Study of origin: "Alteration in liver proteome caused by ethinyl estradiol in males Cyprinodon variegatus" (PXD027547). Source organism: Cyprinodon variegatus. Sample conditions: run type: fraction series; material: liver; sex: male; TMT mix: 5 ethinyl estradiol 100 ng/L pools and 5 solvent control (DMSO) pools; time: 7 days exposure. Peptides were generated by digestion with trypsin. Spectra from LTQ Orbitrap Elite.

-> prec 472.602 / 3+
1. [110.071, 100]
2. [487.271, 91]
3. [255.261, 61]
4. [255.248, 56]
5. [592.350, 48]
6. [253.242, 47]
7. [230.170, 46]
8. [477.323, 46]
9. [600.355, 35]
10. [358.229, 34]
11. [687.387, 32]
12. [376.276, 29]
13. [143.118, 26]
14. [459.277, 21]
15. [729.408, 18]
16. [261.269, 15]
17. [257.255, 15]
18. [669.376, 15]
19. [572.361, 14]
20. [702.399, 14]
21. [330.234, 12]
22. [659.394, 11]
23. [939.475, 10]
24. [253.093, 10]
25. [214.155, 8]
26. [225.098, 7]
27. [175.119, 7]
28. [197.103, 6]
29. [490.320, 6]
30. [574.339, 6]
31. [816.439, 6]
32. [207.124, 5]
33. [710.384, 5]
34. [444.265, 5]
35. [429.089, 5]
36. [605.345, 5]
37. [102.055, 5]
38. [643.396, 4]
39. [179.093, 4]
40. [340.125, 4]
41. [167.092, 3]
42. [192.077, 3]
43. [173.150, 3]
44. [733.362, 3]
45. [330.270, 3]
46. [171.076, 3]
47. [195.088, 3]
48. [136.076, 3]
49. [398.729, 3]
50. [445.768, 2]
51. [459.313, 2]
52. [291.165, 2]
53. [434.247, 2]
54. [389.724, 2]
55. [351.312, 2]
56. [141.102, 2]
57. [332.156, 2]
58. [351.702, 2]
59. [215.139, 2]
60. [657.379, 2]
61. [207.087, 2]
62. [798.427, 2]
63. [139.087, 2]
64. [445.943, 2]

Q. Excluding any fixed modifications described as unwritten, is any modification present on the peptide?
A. Yes, it is modified: a TMT 6/10/11-plex tag on the N-terminus and a TMT 6/10/11-plex tag on K8.

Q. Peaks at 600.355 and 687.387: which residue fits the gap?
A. The gap is 87.032, which matches serine (S), residue mass 87.032.

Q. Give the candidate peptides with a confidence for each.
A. (+229.16)-QEISHDTK(+229.16)
Estimated confidence: confident
Other possibilities: none

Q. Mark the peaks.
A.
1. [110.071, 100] immonium H
2. [487.271, 91] b2
3. [255.261, 61] unassigned
4. [255.248, 56] unassigned
5. [592.350, 48] y3
6. [253.242, 47] unassigned
7. [230.170, 46] intact tag
8. [477.323, 46] y2
9. [600.355, 35] b3
10. [358.229, 34] b1
11. [687.387, 32] b4
12. [376.276, 29] y1
13. [143.118, 26] unassigned
14. [459.277, 21] a2
15. [729.408, 18] y4
16. [261.269, 15] unassigned
17. [257.255, 15] unassigned
18. [669.376, 15] b4-H2O
19. [572.361, 14] a3
20. [702.399, 14] unassigned
21. [330.234, 12] a1
22. [659.394, 11] a4
23. [939.475, 10] b6
24. [253.093, 10] HD internal
25. [214.155, 8] unassigned
26. [225.098, 7] SH internal
27. [175.119, 7] unassigned
28. [197.103, 6] SH-CO internal
29. [490.320, 6] unassigned
30. [574.339, 6] y3-H2O
31. [816.439, 6] y5
32. [207.124, 5] unassigned
33. [710.384, 5] unassigned
34. [444.265, 5] unassigned
35. [429.089, 5] unassigned
36. [605.345, 5] unassigned
37. [102.055, 5] immonium E
38. [643.396, 4] unassigned
39. [179.093, 4] unassigned
40. [340.125, 4] SHD internal
41. [167.092, 3] unassigned
42. [192.077, 3] unassigned
43. [173.150, 3] unassigned
44. [733.362, 3] unassigned
45. [330.270, 3] unassigned
46. [171.076, 3] unassigned
47. [195.088, 3] unassigned
48. [136.076, 3] unassigned
49. [398.729, 3] unassigned
50. [445.768, 2] unassigned
51. [459.313, 2] y2-H2O
52. [291.165, 2] unassigned
53. [434.247, 2] unassigned
54. [389.724, 2] unassigned
55. [351.312, 2] unassigned
56. [141.102, 2] unassigned
57. [332.156, 2] unassigned
58. [351.702, 2] unassigned
59. [215.139, 2] unassigned
60. [657.379, 2] unassigned
61. [207.087, 2] SH-H2O internal
62. [798.427, 2] y5-H2O
63. [139.087, 2] unassigned
64. [445.943, 2] unassigned

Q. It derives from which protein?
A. NADH-cytochrome b5 reductase (A0A3Q2EK63), residues 54 to 61.